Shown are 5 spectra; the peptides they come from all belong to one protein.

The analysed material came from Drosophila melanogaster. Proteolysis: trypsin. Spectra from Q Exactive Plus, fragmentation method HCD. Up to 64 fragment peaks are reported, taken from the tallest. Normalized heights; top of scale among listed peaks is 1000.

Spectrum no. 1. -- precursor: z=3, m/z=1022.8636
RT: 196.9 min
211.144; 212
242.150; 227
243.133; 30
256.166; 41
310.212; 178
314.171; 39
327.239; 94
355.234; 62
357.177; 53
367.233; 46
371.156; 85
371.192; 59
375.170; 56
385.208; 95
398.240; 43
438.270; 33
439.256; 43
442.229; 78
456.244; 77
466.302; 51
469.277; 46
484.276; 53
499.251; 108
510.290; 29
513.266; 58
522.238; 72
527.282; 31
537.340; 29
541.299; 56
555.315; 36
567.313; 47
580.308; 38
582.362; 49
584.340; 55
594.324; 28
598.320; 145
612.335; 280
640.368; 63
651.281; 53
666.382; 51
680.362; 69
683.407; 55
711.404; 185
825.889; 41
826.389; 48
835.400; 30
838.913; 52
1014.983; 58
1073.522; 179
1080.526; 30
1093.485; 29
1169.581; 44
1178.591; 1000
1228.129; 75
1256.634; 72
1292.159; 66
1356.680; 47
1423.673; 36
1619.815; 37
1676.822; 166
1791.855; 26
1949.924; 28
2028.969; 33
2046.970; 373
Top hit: VAAIEAGVPIVPGTDGPVTTKEEALEFC[+125.0477]K
Est. probability: 99%
Fragment assignments: y21^2 (1178.59), y18 (2046.97), b7 (612.34), b3 (242.15), internal PI (211.14), b8 (711.40), y19^2 (1073.52), internal VPI (310.21), y14 (1676.82), internal AAIE (385.21), a4 (327.24), internal PGTD (371.16), y22^2 (1228.13), y3 (522.24), y23^2 (1256.63), y24^2 (1292.16), b4 (355.23), internal IEAG (371.19), y18-18^2 (1014.98), y2 (375.17), a7 (584.34), a8 (683.41), b5 (484.28), internal EAGV (357.18), y4 (651.28), y14^2 (838.91), y25^2 (1356.68), internal GVPI (367.23), y21-18^2 (1169.58), internal AAI (256.17), internal AIE (314.17), b6 (555.32), y11 (1423.67), y18-18 (2028.97), internal IE (243.13), y6 (835.40), y8 (1093.49), y17 (1949.92), b7-18 (594.32), y15 (1791.86)

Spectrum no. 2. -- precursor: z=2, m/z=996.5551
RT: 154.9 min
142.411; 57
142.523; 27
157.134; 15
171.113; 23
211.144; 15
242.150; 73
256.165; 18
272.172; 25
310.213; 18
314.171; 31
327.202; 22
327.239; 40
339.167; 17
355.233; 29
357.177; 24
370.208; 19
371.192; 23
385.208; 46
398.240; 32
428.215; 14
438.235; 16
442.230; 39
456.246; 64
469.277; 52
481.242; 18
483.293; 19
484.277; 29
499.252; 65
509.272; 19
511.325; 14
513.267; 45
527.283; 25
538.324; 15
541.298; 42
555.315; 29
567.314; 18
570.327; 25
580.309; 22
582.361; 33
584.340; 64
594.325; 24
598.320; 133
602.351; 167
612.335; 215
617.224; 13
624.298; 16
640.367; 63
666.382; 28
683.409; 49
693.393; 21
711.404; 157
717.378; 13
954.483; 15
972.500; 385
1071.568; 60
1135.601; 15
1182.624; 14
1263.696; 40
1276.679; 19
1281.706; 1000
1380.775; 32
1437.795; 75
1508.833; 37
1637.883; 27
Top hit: VAAIEAGVPIVPGTDGPVTTK
Est. probability: 99%
Fragment assignments: y13 (1281.71), y10 (972.50), b7 (612.34), y6 (602.35), b8 (711.40), y15 (1437.80), b3 (242.15), y6-18 (584.34), y11 (1071.57), a8 (683.41), internal AAIE (385.21), y13-18 (1263.70), a4 (327.24), y16 (1508.83), y14 (1380.78), internal AIE (314.17), b6 (555.32), b5 (484.28), b4 (355.23), y17 (1637.88), y11-18^2 (527.28), b7-18 (594.33), internal EAGV (357.18), internal IEAG (371.19), b2 (171.11), b8-18 (693.39), internal VPI (310.21), internal AAI (256.17), y10-18 (954.48), internal PI (211.14), y7 (717.38)

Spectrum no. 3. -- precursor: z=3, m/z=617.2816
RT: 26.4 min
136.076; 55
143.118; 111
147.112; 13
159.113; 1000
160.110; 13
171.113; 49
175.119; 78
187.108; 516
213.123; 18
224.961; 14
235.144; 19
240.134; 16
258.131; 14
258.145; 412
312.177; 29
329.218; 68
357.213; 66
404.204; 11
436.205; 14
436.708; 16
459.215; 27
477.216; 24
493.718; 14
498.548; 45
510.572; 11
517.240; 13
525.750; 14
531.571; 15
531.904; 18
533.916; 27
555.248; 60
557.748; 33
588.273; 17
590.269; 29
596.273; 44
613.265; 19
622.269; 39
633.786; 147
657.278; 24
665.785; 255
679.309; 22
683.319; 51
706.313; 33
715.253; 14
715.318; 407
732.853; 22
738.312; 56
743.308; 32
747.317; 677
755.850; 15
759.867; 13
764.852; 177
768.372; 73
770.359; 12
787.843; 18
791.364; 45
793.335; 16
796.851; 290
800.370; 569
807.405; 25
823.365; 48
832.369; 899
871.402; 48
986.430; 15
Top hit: SVAVYSEQDKM[+15.9949]HM[+15.9949]HR
Est. probability: 99%
Fragment assignments: a2 (159.11), y13^2 (832.37), y11^2 (747.32), y13-64^2 (800.37), b2 (187.11), b3 (258.15), y11-64^2 (715.32), y12^2 (796.85), y10^2 (665.79), y12-64^2 (764.85), y10-64^2 (633.79), internal VA-28 (143.12), y1 (175.12), a4 (329.22), b4 (357.21), y13^3 (555.25), y11-18^2 (738.31), imm. Y (136.08), internal VA (171.11), y6 (871.40), y13-18^2 (823.37), y4 (596.27), y9^2 (622.27), y8^2 (557.75), y5 (743.31), y9-64^2 (590.27), y2 (312.18), y3 (459.22), y6-64 (807.41), y10-17^2 (657.28), y5-64 (679.31), y9-18^2 (613.27), y12^3 iso1 (531.90), y12-18^2 (787.84), y14^3 (588.27), b3-18 (240.13), y7 (986.43), y12^3 (531.57), y6^2 (436.21), y7^2 (493.72), y8-64^2 (525.75), y6-64^2 (404.20)

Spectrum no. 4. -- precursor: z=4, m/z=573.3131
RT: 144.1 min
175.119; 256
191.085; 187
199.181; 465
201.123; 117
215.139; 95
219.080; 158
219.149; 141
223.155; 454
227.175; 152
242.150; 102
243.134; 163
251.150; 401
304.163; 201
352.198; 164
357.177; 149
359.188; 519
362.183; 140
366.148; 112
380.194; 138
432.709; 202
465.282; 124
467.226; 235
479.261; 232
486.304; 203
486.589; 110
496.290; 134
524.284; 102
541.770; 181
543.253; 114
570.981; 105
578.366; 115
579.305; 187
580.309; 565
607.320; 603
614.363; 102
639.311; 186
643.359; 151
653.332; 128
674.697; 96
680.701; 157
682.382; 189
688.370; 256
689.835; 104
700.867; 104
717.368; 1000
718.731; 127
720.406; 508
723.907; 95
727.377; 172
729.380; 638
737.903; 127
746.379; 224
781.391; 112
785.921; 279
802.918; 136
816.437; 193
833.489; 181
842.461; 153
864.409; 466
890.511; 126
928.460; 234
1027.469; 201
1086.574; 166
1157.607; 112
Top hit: HIEVQLLGDKAGNVVHLYER
Est. probability: 99%
Fragment assignments: y5 (717.37), y13^2 (729.38), b5 (607.32), y4 (580.31), y5^2 (359.19), b6 (720.41), internal LL-28 (199.18), a2 (223.16), b2 (251.15), y14^2 (785.92), y1 (175.12), b13^2 (688.37), y3 (467.23), b4 (479.26), y2 (304.16), y6 (816.44), y10^2 (579.31), b7 (833.49), y9 (1086.57), a3 (352.20), internal IE (243.13), y18^3 (680.70), y15^2 (842.46), internal LL (227.18), y11^2 (643.36), internal EVQ (357.18), b3-18 (362.18), b3 (380.19), b14^2 (737.90), b8 (890.51), internal HLYE (543.25), y10 (1157.61), y13^3 (486.59), b16^3 (570.98), y12^2 (700.87), y14^3 (524.28), internal QL (242.15), internal IE-28 (215.14)

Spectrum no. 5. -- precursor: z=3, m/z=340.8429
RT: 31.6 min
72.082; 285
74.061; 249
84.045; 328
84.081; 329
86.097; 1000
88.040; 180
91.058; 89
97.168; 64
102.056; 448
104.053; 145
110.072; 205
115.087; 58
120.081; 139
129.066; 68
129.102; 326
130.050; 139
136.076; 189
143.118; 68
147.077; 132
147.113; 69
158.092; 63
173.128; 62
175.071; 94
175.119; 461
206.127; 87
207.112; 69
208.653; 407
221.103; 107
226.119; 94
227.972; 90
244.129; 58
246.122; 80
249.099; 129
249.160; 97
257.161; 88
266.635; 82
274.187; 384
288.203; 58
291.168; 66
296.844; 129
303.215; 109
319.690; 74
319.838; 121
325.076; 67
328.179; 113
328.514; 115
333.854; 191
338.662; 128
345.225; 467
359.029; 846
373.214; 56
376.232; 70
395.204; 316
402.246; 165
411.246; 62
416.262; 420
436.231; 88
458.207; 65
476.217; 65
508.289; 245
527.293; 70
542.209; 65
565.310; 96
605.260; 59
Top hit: DKMTEAAVR
Est. probability: 99%
Fragment assignments: y3 (345.23), y1 (175.12), imm. E (102.06), y4 (416.26), y2 (274.19), imm. K-17 (84.08), imm. E-18 (84.05), imm. V (72.08), imm. T (74.06), a1 (88.04), imm. M (104.05), b2-18 (226.12), y2-17 (257.16), y5-18 (527.29), b4 (476.22), b4-18 (458.21), y1-17 (158.09), b5 (605.26), b2 (244.13)

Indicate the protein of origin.
Pyruvate carboxylase (Pcb, Q0E9E2).

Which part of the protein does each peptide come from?
SVAVYSEQDKMHMHR (65-79), VAAIEAGVPIVPGTDGPVTTK (159-179), VAAIEAGVPIVPGTDGPVTTKEEALEFCK (159-187), HIEVQLLGDKAGNVVHLYER (246-265), DKMTEAAVR (291-299).

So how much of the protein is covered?
6% coverage, from 73 of 1197 residues.